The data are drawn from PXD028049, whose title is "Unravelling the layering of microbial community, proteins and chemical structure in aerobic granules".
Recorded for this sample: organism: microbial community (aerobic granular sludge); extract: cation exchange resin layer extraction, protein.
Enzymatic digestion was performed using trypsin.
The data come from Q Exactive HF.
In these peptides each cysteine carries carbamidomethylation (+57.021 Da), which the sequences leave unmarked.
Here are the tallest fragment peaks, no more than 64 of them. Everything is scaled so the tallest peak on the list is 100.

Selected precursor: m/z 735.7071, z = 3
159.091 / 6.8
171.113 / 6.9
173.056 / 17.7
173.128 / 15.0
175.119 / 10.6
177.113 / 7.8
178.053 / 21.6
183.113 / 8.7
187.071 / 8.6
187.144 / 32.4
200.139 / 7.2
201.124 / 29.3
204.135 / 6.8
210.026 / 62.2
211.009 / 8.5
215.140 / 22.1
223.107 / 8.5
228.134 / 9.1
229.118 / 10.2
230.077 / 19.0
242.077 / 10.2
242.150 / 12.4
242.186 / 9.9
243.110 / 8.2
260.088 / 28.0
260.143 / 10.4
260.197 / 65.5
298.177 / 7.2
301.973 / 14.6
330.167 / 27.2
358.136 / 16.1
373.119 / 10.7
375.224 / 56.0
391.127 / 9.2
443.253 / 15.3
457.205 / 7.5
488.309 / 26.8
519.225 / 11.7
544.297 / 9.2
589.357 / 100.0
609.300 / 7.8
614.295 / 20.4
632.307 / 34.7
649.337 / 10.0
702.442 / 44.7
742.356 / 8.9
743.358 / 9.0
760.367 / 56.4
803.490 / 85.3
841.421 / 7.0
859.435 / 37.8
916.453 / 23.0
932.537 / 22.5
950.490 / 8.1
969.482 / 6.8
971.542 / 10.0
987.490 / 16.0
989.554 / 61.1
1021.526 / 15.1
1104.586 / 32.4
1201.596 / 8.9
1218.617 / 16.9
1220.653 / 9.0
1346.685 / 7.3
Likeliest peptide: DGSMKIQVGANDGETITIDLK
Confidence in the match: near certain, 99%
Elemental formula: C92H157N25O35S | Monoisotopic mass: 2204.0995 Da | Error: +0.0 ppm | Share of listed intensity explained: 80% | Backbone bonds with an ion: 18 of 20 | Residues the ladder does not order: D1-G2, L20-K21
Ion assignments:
159.091 / 6.8 [none]
171.113 / 6.9 [none]
173.056 / 17.7 [b2]
173.128 / 15.0 [none]
175.119 / 10.6 [none]
177.113 / 7.8 [none]
178.053 / 21.6 [none]
183.113 / 8.7 [none]
187.071 / 8.6 [GE internal]
187.144 / 32.4 [TI-CO internal]
200.139 / 7.2 [QV-CO internal]
201.124 / 29.3 [ID-CO internal]
204.135 / 6.8 [none]
210.026 / 62.2 [none]
211.009 / 8.5 [none]
215.140 / 22.1 [TI internal]
223.107 / 8.5 [none]
228.134 / 9.1 [QV internal]
229.118 / 10.2 [ID internal]
230.077 / 19.0 [ND internal]
242.077 / 10.2 [b3-H2O]
242.150 / 12.4 [IQ internal]
242.186 / 9.9 [y2-H2O]
243.110 / 8.2 [GAN internal]
260.088 / 28.0 [b3]
260.143 / 10.4 [MK internal]
260.197 / 65.5 [y2]
298.177 / 7.2 [none]
301.973 / 14.6 [none]
330.167 / 27.2 [TID internal]
358.136 / 16.1 [GAND internal]
373.119 / 10.7 [b4-H2O]
375.224 / 56.0 [y3]
391.127 / 9.2 [b4]
443.253 / 15.3 [ITID internal]
457.205 / 7.5 [none]
488.309 / 26.8 [y4]
519.225 / 11.7 [b5]
544.297 / 9.2 [none]
589.357 / 100.0 [y5]
609.300 / 7.8 [none]
614.295 / 20.4 [b6-H2O]
632.307 / 34.7 [b6]
649.337 / 10.0 [none]
702.442 / 44.7 [y6]
742.356 / 8.9 [b7-H2O]
743.358 / 9.0 [none]
760.367 / 56.4 [b7]
803.490 / 85.3 [y7]
841.421 / 7.0 [b8-H2O]
859.435 / 37.8 [b8]
916.453 / 23.0 [b9]
932.537 / 22.5 [y8]
950.490 / 8.1 [none]
969.482 / 6.8 [b10-H2O]
971.542 / 10.0 [y9-H2O]
987.490 / 16.0 [b10]
989.554 / 61.1 [y9]
1021.526 / 15.1 [none]
1104.586 / 32.4 [y10]
1201.596 / 8.9 [y11-NH3]
1218.617 / 16.9 [y11]
1220.653 / 9.0 [none]
1346.685 / 7.3 [y13]